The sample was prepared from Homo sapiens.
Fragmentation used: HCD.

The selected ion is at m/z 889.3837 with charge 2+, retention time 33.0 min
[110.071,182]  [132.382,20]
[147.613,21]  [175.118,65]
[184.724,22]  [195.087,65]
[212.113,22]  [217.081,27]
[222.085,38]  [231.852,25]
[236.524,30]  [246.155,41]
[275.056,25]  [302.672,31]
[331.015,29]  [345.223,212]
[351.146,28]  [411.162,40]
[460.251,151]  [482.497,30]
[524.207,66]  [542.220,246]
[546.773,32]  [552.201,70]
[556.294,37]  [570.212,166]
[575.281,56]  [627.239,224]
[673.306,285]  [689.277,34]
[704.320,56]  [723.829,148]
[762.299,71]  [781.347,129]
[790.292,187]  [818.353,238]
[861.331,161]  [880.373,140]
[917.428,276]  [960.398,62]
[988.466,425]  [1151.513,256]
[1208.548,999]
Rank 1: TDDTHGYAVNEDDVAR
Est. probability: 0.99
Modifications: none
Calculated mass: 1776.7551 Da
Precursor mass error: -1.3 ppm
Share of listed intensity explained: 91%
Bonds covered: 14 of 15
Fragment matches:
[110.071,182](imm(H))  [132.382,20](?)
[147.613,21](?)  [175.118,65](y1)
[184.724,22](?)  [195.087,65](int. HG)
[212.113,22](?)  [217.081,27](b2)
[222.085,38](?)  [231.852,25](?)
[236.524,30](?)  [246.155,41](y2)
[275.056,25](?)  [302.672,31](?)
[331.015,29](?)  [345.223,212](y3)
[351.146,28](?)  [411.162,40](int. DTHG)
[460.251,151](y4)  [482.497,30](?)
[524.207,66](?)  [542.220,246](a5)
[546.773,32](?)  [552.201,70](b5-H2O)
[556.294,37](?)  [570.212,166](b5)
[575.281,56](y5)  [627.239,224](b6)
[673.306,285](y12++)  [689.277,34](?)
[704.320,56](y6)  [723.829,148](y13++)
[762.299,71](a7)  [781.347,129](y14++)
[790.292,187](b7)  [818.353,238](y7)
[861.331,161](b8)  [880.373,140](precursor-H2O++)
[917.428,276](y8)  [960.398,62](b9)
[988.466,425](y9)  [1151.513,256](y10)
[1208.548,999](y11)